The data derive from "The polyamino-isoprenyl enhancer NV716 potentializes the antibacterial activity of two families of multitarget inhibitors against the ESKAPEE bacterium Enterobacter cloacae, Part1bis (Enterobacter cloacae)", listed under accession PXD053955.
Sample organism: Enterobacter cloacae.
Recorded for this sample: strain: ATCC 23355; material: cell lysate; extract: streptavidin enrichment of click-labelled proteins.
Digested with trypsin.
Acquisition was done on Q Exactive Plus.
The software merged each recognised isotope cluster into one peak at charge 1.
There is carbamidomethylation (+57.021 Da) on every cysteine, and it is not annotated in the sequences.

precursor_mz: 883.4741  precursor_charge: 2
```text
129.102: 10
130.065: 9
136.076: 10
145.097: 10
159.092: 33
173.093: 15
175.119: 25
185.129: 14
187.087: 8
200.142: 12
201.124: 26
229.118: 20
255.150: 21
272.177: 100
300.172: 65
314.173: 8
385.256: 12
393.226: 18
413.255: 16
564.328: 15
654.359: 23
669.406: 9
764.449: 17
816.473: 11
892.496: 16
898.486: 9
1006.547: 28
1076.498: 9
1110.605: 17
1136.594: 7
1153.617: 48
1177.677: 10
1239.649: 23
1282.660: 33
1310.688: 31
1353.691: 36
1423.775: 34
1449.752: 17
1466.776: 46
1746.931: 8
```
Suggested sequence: WILAEFNQTVK[Carbamyl]AFR - fairly high
PTMs: carbamylation on K11
Formula: C83H124N22O21
Calculated mass: 1764.9311 Da
Error: +1.4 ppm
Intensity explained: 66%
Cleavages seen: 10 of 13
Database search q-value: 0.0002
Labelled peaks: 272.18 is a_2, 300.17 is b_2, 1153.62 is y_9, 1466.78 is y_12, 1353.69 is y_11, 159.09 is W immonium, 1282.66 is y_10, 1006.55 is y_8, 201.12 is int(TV), 175.12 is y_1, 393.23 is y_3, 764.45 is y_6, 1449.75 is y_12-NH3, 413.26 is b_3, 892.50 is y_7, 564.33 is y_4, 185.13 is int(LA), 385.26 is a_3, 314.17 is int(LAE), 1136.59 is y_9-NH3